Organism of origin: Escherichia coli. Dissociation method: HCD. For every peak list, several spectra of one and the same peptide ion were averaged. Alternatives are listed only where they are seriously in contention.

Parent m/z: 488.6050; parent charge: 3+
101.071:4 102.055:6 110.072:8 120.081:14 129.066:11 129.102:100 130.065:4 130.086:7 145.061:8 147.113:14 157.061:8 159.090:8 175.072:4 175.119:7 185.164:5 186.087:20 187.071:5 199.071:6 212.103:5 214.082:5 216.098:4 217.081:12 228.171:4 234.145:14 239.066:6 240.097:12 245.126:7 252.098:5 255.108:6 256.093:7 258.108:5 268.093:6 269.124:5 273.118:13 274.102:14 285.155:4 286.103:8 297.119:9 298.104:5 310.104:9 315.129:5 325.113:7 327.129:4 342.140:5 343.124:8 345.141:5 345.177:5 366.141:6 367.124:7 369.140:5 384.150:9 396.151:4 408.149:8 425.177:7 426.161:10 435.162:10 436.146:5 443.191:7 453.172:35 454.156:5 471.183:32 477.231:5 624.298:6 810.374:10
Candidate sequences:
- IKGQVKWFNESK (0.90)
Calculated monoisotopic mass: 1462.7932 Da
Intensity explained: 31%
Cleavages seen: 5 of 11
Protein's organism: Escherichia coli
Fragment assignments: 101.071 (immonium Q); 102.055 (immonium E); 120.081 (immonium F); 129.102 (y1-H2O); 130.086 (y1-NH3); 147.113 (y1); 159.090 (immonium W); 234.145 (y2); 345.177 (y3-H2O); 477.231 (y4); 624.298 (y5); 810.374 (y6)